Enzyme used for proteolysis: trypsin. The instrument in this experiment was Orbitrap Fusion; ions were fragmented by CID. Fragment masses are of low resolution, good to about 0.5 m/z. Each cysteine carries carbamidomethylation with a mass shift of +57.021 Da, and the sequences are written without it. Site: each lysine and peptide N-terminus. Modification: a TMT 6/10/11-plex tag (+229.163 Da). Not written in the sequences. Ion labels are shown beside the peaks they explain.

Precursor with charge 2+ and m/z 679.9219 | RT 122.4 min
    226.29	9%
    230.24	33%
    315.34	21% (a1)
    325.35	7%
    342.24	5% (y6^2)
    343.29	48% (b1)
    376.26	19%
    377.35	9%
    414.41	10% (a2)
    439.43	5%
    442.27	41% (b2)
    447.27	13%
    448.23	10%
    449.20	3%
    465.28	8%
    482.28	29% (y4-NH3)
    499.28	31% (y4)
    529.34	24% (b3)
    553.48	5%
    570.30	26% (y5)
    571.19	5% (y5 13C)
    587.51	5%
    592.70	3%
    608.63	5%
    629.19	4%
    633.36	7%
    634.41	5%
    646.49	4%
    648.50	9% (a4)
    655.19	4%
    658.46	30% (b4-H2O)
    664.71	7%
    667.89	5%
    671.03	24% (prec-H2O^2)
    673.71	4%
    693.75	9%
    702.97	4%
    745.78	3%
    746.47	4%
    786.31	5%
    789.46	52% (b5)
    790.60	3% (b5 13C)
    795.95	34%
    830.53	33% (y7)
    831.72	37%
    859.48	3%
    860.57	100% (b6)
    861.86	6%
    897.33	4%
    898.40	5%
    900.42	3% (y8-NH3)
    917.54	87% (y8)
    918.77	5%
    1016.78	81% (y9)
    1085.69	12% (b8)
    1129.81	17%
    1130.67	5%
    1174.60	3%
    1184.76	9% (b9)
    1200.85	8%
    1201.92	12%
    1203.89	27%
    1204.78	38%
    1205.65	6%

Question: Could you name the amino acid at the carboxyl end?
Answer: Arginine, symbol R.

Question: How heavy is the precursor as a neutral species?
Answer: 1357.829 Da. Working: subtract the proton mass 1.00728 from the m/z, then multiply by 2.

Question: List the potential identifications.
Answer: LVSFLAPQVR, probability 0.99